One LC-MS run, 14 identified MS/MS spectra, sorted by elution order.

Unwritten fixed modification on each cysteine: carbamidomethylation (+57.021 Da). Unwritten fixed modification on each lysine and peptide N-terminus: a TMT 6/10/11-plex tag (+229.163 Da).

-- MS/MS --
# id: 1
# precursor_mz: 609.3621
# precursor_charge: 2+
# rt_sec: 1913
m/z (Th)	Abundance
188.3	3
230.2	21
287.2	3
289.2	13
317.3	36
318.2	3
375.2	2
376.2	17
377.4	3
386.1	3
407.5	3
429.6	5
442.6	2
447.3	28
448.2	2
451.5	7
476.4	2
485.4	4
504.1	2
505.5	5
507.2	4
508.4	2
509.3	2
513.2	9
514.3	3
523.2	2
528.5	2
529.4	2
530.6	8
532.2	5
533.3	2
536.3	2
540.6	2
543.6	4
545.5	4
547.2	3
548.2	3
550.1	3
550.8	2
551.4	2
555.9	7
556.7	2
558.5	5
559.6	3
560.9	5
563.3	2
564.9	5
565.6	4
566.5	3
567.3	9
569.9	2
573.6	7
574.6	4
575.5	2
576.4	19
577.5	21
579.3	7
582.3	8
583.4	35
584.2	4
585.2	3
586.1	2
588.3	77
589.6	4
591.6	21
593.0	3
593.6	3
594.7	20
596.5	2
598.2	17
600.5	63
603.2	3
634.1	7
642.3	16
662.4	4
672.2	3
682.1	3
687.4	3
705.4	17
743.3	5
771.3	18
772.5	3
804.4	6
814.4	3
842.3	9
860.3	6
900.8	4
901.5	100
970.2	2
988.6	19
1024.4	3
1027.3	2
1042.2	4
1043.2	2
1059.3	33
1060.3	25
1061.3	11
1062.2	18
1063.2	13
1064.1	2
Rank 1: SPVEEAK - high
Mass error: +2.3 ppm; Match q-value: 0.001; Taxon: Homo sapiens
Labelled peaks:
  376.2 y1
  447.3 y2
  576.4 y3
  705.4 y4
  804.4 y5
  901.5 y6
  317.3 b1
  513.2 b3
  642.3 b4
  771.3 b5
  842.3 b6
  687.4 y4-H2O
  289.2 a1
  485.4 a3
  600.5 precursor-H2O^2+
  377.4 y1 isotope
  448.2 y2 isotope
  514.3 b3 isotope

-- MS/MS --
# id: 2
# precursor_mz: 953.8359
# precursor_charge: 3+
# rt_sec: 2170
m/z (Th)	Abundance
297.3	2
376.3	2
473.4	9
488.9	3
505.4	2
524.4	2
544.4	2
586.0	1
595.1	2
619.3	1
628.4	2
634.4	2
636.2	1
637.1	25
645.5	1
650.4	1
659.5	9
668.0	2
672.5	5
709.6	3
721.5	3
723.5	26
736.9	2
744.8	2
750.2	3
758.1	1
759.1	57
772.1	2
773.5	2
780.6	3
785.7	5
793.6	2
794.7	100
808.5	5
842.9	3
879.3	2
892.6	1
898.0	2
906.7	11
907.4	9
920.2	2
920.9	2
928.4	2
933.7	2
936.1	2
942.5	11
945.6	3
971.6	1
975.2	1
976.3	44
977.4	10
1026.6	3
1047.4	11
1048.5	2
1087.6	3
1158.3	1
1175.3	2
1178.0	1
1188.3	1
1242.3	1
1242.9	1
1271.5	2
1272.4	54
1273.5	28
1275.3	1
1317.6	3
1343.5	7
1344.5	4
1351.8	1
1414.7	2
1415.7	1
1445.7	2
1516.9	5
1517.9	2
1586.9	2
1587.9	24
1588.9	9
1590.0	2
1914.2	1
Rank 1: KGEGDAATEQAAPQAPASSEEK - high
Mass error: -0.3 ppm; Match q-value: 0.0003; Taxon: Homo sapiens
Labelled peaks:
  505.4 y2
  721.5 y4
  808.5 y5
  879.3 y6
  976.3 y7
  488.9 y7^2+
  1047.4 y8
  524.4 y8^2+
  1272.4 y10
  637.1 y10^2+
  1343.5 y11
  672.5 y11^2+
  1414.7 y12
  772.1 y13^2+
  945.6 b5
  473.4 b5^2+
  1087.6 b7
  544.4 b7^2+
  595.1 b8^2+
  1317.6 b9
  659.5 b9^2+
  1445.7 b10
  723.5 b10^2+
  1516.9 b11
  759.1 b11^2+
  1587.9 b12
  794.7 b12^2+
  842.9 b13^2+
  906.7 b14^2+
  942.5 b15^2+
  1026.6 b17^2+
  928.4 b5-NH3
  898.0 b14-H2O^2+
  933.7 b15-H2O^2+
  977.4 y7 isotope
  1048.5 y8 isotope
  1273.5 y10 isotope
  1344.5 y11 isotope
  1415.7 y12 isotope
  1517.9 b11 isotope
  1588.9 b12 isotope

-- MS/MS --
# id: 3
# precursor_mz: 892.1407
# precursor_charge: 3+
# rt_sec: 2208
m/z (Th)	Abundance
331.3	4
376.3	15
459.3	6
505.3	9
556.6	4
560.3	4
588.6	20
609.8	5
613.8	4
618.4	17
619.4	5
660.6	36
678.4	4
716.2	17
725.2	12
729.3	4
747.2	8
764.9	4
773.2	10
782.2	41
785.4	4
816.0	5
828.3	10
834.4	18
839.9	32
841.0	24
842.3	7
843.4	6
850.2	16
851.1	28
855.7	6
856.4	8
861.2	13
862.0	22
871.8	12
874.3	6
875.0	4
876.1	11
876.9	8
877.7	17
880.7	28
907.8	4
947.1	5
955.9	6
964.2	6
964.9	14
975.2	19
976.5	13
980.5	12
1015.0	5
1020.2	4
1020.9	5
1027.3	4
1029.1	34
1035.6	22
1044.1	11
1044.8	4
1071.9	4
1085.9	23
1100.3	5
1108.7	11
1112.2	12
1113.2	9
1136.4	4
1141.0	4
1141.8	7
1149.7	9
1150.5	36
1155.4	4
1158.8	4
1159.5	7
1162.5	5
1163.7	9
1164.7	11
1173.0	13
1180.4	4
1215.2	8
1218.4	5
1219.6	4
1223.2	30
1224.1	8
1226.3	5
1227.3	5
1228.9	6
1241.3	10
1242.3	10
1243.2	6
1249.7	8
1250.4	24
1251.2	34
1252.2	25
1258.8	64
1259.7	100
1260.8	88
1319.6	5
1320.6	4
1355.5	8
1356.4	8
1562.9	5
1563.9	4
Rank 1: TQEQCVHNETKNELEK - high
Mass error: +0.1 ppm; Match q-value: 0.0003; Taxon: Homo sapiens
Labelled peaks:
  376.3 y1
  505.3 y2
  618.4 y3
  747.2 y4
  1319.6 y7
  660.6 y7^2+
  725.2 y8^2+
  1562.9 y9
  980.5 y12^2+
  1044.1 y13^2+
  1108.7 y14^2+
  1173.0 y15^2+
  331.3 b1
  459.3 b2
  716.2 b4
  613.8 b8^2+
  1355.5 b9
  678.4 b9^2+
  964.9 b12^2+
  1029.1 b13^2+
  1085.9 b14^2+
  1150.5 b15^2+
  1163.7 y15-H2O^2+
  560.3 a3
  782.2 y9^2+ or y15^3+
  619.4 y3 isotope
  1320.6 y7 isotope
  1356.4 b9 isotope
  1563.9 y9 isotope

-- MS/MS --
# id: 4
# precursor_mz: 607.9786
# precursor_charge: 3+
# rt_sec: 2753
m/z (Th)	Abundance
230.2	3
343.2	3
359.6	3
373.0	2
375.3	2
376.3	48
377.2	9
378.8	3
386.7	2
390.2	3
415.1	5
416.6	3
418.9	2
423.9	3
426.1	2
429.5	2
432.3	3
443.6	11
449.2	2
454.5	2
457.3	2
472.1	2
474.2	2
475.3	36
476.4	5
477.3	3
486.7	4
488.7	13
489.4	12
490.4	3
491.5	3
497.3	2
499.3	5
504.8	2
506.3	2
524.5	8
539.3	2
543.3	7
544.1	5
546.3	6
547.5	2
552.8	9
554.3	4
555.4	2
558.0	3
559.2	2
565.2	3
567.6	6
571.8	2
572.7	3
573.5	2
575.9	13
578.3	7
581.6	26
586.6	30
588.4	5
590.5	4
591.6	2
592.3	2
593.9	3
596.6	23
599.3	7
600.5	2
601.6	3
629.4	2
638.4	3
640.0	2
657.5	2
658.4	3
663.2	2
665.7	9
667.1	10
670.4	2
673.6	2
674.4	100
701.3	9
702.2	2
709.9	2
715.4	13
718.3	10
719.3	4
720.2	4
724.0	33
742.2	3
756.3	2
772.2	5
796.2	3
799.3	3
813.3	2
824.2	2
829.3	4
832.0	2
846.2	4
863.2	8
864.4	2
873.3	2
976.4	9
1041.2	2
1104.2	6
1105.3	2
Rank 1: CSEPCLQNEVK - high
Mass error: -1.5 ppm; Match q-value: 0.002; Taxon: Homo sapiens
Labelled peaks:
  376.3 y1
  475.3 y2
  718.3 y4
  390.2 b1
  863.2 b5
  976.4 b6
  488.7 b6^2+
  552.8 b7^2+
  674.4 b9^2+
  724.0 b10^2+
  701.3 y4-NH3
  578.3 a3
  665.7 b9-H2O^2+ or b9-NH3^2+
  377.2 y1 isotope
  476.4 y2 isotope
  702.2 y4-NH3 isotope
  719.3 y4 isotope
  864.4 b5 isotope

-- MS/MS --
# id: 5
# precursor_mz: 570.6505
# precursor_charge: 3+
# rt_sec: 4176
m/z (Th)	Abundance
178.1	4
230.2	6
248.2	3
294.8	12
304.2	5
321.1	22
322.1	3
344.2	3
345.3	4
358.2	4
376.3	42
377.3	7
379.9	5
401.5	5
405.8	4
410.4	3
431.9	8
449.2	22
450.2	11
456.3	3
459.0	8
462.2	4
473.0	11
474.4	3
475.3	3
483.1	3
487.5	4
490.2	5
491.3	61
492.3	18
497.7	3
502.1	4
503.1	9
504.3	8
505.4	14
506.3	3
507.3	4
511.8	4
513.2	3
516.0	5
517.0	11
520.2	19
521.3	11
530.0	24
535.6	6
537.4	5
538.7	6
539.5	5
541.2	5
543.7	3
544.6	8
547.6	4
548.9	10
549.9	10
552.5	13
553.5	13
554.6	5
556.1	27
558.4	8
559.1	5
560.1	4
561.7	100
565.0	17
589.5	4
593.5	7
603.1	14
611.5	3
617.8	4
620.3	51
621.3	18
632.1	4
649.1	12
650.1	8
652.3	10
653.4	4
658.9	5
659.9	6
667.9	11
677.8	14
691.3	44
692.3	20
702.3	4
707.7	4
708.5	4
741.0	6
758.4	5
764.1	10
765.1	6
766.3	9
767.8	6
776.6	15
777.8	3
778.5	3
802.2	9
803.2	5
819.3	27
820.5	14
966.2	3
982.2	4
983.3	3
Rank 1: RSDVAWNFEK - high
Mass error: -0.3 ppm; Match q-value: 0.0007; Taxon: Homo sapiens
Labelled peaks:
  376.3 y1
  505.4 y2
  652.3 y3
  766.3 y4
  561.7 y7^2+
  294.8 b3^2+
  758.4 b5
  473.0 b6^2+
  530.0 b7^2+
  667.9 b9^2+
  565.0 precursor-H2O^3+
  377.3 y1 isotope
  506.3 y2 isotope
  653.4 y3 isotope

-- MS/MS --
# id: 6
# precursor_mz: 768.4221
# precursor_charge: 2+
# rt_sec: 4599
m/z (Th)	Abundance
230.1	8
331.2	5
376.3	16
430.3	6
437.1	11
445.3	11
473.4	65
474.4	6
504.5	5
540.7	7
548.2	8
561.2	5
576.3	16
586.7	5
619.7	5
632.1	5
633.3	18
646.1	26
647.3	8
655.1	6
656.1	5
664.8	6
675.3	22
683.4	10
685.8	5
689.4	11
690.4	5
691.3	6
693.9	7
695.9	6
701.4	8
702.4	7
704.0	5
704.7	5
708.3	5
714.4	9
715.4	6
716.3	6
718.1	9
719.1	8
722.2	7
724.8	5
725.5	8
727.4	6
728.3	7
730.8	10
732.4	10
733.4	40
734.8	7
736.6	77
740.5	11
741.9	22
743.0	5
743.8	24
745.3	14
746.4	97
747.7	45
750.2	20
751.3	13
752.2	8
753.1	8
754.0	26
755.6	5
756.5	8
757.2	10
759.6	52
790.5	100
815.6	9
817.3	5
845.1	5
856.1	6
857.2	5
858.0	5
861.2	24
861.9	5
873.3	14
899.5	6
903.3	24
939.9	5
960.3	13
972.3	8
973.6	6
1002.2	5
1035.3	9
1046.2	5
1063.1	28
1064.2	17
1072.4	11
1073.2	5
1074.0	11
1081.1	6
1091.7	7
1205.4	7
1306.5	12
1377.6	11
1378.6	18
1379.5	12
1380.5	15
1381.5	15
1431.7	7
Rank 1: TNMVDLCPK - high
Mass error: +2.8 ppm; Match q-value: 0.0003; Taxon: Homo sapiens
Labelled peaks:
  376.3 y1
  473.4 y2
  633.3 y3
  746.4 y4
  861.2 y5
  960.3 y6
  1091.7 y7
  331.2 b1
  445.3 b2
  576.3 b3
  675.3 b4
  790.5 b5
  903.3 b6
  548.2 a3
  759.6 precursor-H2O^2+
  474.4 y2 isotope

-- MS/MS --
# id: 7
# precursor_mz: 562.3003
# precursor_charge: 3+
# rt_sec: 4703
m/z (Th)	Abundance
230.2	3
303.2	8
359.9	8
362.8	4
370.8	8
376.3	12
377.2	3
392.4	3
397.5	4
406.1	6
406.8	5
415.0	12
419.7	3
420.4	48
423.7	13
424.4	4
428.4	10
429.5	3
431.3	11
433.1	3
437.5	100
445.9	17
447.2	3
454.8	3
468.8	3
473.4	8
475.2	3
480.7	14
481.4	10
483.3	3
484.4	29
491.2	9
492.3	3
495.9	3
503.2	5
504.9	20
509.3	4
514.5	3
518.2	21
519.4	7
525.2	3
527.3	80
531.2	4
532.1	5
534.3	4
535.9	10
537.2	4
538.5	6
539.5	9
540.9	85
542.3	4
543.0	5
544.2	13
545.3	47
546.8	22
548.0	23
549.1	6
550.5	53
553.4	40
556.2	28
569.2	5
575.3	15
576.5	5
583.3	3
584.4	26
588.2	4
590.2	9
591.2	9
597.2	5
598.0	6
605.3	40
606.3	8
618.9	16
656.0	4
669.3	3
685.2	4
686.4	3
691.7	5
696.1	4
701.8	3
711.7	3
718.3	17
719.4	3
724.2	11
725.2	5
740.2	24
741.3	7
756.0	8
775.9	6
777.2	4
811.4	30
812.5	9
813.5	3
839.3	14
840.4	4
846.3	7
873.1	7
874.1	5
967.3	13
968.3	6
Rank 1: YFEAVQLSSQQR - fairly high
Mass error: +0.4 ppm; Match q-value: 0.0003; Taxon: Homo sapiens
Labelled peaks:
  431.3 y3
  518.2 y4
  605.3 y5
  718.3 y6
  359.9 y6^2+
  846.3 y7
  423.7 y7^2+
  669.3 b3
  740.2 b4
  839.3 b5
  420.4 b5^2+
  484.4 b6^2+
  540.9 b7^2+
  584.4 b8^2+
  756.0 b11^2+
  588.2 y5-NH3
  575.3 b8-H2O^2+
  618.9 b9-H2O^2+
  811.4 a5
  303.2 y2 or y5^2+
  556.2 precursor-H2O^3+
  519.4 y4 isotope
  606.3 y5 isotope
  719.4 y6 isotope
  741.3 b4 isotope
  840.4 b5 isotope

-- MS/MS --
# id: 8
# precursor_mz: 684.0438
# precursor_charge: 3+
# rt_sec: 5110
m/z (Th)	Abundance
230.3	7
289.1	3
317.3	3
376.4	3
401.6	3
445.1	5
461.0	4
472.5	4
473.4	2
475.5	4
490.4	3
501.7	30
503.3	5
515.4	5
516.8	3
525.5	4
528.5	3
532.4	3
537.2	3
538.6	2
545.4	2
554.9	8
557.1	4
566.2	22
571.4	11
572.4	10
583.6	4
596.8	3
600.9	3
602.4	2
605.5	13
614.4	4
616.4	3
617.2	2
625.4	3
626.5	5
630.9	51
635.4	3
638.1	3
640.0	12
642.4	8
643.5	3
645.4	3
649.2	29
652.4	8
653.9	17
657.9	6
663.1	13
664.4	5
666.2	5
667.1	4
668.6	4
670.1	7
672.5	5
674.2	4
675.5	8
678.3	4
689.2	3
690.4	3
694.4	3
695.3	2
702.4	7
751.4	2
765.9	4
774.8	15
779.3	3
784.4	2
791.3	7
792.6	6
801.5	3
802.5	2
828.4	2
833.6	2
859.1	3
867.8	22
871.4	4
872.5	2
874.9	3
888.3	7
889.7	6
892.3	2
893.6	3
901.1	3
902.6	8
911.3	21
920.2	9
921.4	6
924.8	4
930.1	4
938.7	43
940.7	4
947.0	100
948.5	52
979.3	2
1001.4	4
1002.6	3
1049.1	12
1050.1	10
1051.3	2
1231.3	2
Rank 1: SWCQEELSVAVKR - high
Mass error: +0.6 ppm; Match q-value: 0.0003; Taxon: Homo sapiens
Labelled peaks:
  702.4 y4
  801.5 y5
  888.3 y6
  1001.4 y7
  501.7 y7^2+
  566.2 y8^2+
  774.8 y11^2+
  867.8 y12^2+
  663.1 b3
  791.3 b4
  920.2 b5
  1049.1 b6
  938.7 b12^2+
  1002.6 y7 isotope
  1050.1 b6 isotope

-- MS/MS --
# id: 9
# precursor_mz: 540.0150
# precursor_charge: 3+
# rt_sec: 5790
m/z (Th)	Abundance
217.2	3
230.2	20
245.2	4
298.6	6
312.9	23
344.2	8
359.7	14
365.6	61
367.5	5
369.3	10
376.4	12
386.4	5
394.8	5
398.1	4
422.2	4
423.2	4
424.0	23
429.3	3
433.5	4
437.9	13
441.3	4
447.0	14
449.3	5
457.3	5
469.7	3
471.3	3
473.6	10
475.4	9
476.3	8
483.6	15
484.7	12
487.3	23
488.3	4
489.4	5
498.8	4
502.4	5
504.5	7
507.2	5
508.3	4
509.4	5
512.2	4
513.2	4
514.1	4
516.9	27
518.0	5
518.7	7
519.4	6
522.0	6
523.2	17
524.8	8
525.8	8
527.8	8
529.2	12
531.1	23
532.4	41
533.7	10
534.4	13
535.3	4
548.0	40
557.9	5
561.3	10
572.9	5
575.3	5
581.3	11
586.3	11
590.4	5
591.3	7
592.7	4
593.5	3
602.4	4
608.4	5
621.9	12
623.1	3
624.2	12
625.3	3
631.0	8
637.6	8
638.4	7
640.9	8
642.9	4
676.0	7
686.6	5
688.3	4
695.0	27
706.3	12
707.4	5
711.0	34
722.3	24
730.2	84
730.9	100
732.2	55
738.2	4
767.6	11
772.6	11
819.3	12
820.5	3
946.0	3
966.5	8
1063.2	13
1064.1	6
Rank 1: NIEWLKK - fairly high
Mass error: +0.6 ppm; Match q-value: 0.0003; Taxon: Homo sapiens
Labelled peaks:
  376.4 y1
  424.0 y3^2+
  516.9 y4^2+
  581.3 y5^2+
  344.2 b1
  457.3 b2
  586.3 b3
  772.6 b4
  621.9 b6^2+
  429.3 a2
  534.4 precursor-H2O^3+

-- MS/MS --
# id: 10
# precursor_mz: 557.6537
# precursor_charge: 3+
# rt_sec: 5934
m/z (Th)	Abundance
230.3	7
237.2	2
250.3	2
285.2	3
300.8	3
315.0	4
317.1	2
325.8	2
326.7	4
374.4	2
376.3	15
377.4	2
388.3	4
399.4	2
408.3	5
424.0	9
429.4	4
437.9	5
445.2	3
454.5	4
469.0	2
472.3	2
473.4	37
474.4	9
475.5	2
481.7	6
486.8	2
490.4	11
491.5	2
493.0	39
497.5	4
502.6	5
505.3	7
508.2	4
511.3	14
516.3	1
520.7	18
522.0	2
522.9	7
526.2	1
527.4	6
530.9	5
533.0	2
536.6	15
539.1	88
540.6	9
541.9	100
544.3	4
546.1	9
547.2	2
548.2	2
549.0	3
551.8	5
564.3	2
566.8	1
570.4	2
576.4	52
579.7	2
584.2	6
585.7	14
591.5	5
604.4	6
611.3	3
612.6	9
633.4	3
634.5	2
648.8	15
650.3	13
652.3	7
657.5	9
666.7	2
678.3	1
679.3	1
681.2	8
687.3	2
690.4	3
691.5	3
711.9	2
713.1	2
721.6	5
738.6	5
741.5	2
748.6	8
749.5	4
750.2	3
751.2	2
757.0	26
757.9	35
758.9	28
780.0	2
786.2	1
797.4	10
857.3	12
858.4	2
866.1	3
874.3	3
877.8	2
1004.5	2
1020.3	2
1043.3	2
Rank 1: LREFVFCNK - high
Mass error: +0.8 ppm; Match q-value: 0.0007; Taxon: Homo sapiens
Labelled peaks:
  376.3 y1
  490.4 y2
  650.3 y3
  797.4 y4
  399.4 y4^2+
  388.3 b4^2+
  511.3 b6^2+
  591.5 b7^2+
  648.8 b8^2+
  473.4 y2-NH3
  377.4 y1 isotope
  474.4 y2-NH3 isotope
  491.5 y2 isotope

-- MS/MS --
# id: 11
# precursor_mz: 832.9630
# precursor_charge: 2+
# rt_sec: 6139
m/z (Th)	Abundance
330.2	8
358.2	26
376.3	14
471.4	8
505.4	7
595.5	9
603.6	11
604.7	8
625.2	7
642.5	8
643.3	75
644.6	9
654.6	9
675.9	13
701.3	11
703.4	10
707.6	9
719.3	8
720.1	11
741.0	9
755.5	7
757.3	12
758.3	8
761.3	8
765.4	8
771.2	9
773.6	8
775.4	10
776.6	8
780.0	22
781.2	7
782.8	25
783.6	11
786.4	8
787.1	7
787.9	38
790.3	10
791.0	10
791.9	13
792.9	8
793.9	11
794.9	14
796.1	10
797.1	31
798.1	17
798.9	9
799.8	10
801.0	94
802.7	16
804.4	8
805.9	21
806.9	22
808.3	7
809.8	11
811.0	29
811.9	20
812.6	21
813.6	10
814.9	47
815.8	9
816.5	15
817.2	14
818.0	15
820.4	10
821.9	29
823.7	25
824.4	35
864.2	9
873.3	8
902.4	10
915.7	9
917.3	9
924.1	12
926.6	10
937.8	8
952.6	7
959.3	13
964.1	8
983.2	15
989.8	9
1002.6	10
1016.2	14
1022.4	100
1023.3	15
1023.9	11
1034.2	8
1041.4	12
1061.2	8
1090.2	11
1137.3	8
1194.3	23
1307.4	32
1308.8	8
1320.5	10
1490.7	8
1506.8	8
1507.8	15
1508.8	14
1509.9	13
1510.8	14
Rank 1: QLGDGTYGSVLLGR - high
Mass error: +1.1 ppm; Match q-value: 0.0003; Taxon: Homo sapiens
Labelled peaks:
  701.3 y7
  864.2 y8
  1022.4 y10
  1137.3 y11
  1194.3 y12
  1307.4 y13
  358.2 b1
  643.3 b4
  801.0 b6
  964.1 b7
  1320.5 b11
  1490.7 b13
  625.2 b4-H2O
  330.2 a1
  823.7 precursor-H2O^2+
  1023.3 y10 isotope

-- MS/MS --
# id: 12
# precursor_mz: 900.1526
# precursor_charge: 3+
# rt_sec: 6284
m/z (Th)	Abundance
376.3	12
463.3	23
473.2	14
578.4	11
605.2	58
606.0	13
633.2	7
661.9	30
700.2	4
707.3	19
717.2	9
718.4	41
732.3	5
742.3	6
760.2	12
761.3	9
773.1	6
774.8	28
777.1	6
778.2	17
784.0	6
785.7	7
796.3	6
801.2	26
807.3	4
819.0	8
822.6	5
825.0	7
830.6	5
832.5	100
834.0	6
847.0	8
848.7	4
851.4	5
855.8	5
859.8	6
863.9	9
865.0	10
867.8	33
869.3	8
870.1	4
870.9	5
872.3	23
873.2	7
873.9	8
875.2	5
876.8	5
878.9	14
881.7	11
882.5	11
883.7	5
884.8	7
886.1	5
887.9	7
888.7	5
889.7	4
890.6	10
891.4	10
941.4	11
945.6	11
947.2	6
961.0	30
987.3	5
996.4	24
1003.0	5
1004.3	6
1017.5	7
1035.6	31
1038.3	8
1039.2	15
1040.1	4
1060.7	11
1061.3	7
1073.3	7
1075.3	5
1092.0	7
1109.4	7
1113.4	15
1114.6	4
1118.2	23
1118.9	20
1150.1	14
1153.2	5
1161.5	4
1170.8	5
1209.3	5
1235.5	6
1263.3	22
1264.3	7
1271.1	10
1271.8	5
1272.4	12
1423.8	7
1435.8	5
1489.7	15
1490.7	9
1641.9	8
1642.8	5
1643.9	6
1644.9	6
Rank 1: QDTKYDLILDEQAEDSK - high
Mass error: +1.6 ppm; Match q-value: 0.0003; Taxon: Homo sapiens
Labelled peaks:
  376.3 y1
  463.3 y2
  578.4 y3
  707.3 y4
  778.2 y5
  1035.6 y7
  1489.7 y11
  1113.4 y15^2+
  473.2 b2
  605.2 b6^2+
  661.9 b7^2+
  1435.8 b8
  718.4 b8^2+
  774.8 b9^2+
  832.5 b10^2+
  961.0 b12^2+
  996.4 b13^2+
  1118.9 b15^2+
  1017.5 y7-H2O
  1490.7 y11 isotope

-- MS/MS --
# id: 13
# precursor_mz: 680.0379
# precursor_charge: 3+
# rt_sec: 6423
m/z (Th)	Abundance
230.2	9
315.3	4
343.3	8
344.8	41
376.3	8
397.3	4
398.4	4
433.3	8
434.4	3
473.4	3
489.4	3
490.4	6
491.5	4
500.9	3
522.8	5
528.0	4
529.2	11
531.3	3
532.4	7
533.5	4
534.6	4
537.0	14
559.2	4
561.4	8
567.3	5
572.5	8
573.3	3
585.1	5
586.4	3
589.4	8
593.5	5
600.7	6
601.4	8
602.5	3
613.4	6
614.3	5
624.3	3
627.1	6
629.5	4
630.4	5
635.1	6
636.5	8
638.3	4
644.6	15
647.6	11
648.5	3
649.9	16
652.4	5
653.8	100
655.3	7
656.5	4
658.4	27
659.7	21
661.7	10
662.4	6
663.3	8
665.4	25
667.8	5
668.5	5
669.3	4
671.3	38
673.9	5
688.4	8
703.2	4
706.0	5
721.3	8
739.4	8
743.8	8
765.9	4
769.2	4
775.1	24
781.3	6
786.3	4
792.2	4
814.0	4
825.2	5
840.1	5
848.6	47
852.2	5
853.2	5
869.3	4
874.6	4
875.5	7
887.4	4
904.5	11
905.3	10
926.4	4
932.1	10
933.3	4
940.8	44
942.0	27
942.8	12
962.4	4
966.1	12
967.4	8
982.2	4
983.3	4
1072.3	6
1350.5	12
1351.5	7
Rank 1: LFACMNPATDVGKR - high
Mass error: +0.7 ppm; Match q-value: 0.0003; Taxon: Homo sapiens
Labelled peaks:
  688.4 y4
  344.8 y4^2+
  904.5 y6
  537.0 y8^2+
  659.7 y10^2+
  739.4 y11^2+
  775.1 y12^2+
  848.6 y13^2+
  343.3 b1
  561.4 b3
  721.3 b4
  852.2 b5
  966.1 b6
  1350.5 b10
  932.1 b13^2+
  671.3 y4-NH3
  703.2 b4-H2O
  1351.5 b10 isotope

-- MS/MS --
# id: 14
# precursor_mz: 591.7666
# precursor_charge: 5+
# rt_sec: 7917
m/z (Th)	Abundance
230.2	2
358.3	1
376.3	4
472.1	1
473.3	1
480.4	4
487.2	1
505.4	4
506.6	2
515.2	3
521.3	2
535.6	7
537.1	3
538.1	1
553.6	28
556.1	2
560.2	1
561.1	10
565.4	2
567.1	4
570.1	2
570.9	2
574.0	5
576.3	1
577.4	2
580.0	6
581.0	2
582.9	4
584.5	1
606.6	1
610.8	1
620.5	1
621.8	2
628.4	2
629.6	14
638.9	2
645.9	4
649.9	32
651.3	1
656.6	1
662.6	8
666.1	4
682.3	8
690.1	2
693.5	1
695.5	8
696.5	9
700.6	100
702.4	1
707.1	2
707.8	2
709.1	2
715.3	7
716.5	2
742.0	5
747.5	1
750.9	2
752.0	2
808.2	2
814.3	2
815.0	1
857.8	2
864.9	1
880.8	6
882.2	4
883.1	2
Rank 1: ENKELLKDVEVVRPLEK - high
Mass error: -0.7 ppm; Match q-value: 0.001; Taxon: Homo sapiens
Labelled peaks:
  376.3 y1
  505.4 y2
  535.6 y7^2+
  649.9 y9^2+
  707.1 y10^2+
  480.4 b4^2+
  553.6 b8^3+
  629.6 b10^3+
  695.5 b12^3+

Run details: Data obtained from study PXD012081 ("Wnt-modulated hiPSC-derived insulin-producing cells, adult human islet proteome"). Sample organism: Homo sapiens. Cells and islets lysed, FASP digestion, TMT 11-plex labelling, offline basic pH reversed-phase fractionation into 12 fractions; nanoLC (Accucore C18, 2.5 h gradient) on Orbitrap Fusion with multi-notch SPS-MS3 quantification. Sample details: run type: fraction series; material: hiPSC-derived pancreatic endocrine cells and adult pancreatic islets (mixed in TMT pool); extract: basic pH reversed-phase peptide fraction. Cleaved with trypsin. The fragmentation method was CID, and the measurements were made on Orbitrap Fusion. Low-resolution MS/MS; allow 0.5 m/z on fragment masses.